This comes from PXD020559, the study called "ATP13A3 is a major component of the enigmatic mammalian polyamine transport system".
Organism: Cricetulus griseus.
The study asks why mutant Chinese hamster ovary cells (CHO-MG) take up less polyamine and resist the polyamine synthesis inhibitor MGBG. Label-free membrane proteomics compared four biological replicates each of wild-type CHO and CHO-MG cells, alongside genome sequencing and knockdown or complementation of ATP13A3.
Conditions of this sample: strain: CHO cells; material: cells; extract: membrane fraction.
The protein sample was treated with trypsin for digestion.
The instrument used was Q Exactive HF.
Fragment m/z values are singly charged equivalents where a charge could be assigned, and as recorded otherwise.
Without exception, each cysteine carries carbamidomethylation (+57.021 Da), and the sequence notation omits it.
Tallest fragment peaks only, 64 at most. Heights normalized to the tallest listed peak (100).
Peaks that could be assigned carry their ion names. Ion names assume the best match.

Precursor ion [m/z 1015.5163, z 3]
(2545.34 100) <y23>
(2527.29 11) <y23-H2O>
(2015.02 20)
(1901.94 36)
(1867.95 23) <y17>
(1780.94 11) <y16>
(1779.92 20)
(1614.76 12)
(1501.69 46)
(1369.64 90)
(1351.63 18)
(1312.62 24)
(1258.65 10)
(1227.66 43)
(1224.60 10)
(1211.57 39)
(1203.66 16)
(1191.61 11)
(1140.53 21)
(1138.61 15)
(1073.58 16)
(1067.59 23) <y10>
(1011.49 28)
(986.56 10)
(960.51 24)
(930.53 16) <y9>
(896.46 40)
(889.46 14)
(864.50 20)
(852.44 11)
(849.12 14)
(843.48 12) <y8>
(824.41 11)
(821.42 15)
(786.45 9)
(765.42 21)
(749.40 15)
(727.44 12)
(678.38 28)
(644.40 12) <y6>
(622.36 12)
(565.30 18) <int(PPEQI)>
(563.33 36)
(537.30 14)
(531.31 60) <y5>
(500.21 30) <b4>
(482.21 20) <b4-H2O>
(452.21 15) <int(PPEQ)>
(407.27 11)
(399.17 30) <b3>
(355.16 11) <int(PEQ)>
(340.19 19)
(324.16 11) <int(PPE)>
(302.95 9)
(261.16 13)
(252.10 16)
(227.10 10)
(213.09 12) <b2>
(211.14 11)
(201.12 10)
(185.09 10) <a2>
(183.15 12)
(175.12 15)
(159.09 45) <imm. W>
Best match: DPWTPPEQILSPLSEWTHSAQLPSLSK
Match probability: 90%
Modifications: none; Elemental formula: C139H210N34O43; Theoretical neutral mass: 3043.5291 Da; Precursor mass error: -0.7 ppm; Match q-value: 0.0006; Measured neutral mass: 3043.527 Da